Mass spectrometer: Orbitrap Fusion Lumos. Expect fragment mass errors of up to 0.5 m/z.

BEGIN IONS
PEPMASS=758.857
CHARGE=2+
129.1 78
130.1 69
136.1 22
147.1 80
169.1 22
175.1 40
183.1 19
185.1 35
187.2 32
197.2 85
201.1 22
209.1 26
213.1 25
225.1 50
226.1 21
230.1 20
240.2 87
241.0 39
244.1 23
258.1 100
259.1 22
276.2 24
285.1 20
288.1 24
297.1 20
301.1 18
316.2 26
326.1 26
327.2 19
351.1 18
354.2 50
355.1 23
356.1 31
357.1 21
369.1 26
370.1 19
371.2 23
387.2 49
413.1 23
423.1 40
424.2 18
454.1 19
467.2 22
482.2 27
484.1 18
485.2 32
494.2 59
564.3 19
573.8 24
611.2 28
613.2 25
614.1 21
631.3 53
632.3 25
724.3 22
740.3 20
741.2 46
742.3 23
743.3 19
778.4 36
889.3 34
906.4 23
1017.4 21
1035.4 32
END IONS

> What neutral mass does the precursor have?
1515.699 Da, the result of (m/z minus 1.00728) times 2.

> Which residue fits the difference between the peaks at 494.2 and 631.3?
The gap equals 137.1 and corresponds to histidine (H), which has a residue mass of 137.1.

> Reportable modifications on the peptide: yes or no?
Yes. What should be reported: ammonia loss on the N-terminus.

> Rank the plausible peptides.
[-17.0265]-QLEQEQFHAFEK
Est. probability: 99%

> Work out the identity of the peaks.
y1-H2O (129.1), y1 (147.1), a2 (197.2), b2 (225.1), y2 (276.2), a3 (326.1), b3 (354.2), y3 (423.1), a4 or y7²⁺ (454.1), b4 (482.2), y4 (494.2), b5 (611.2), y5 (631.3), y5 M+1 (632.3), y6 (778.4), y7 (906.4), y8-H2O (1017.4), y8 (1035.4)

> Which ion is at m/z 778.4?
The peak at m/z 778.4 is the ion y6, which here means the last 6 residues (FHAFEK), charge 1+.

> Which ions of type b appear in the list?
b2, b3, b4 and b5.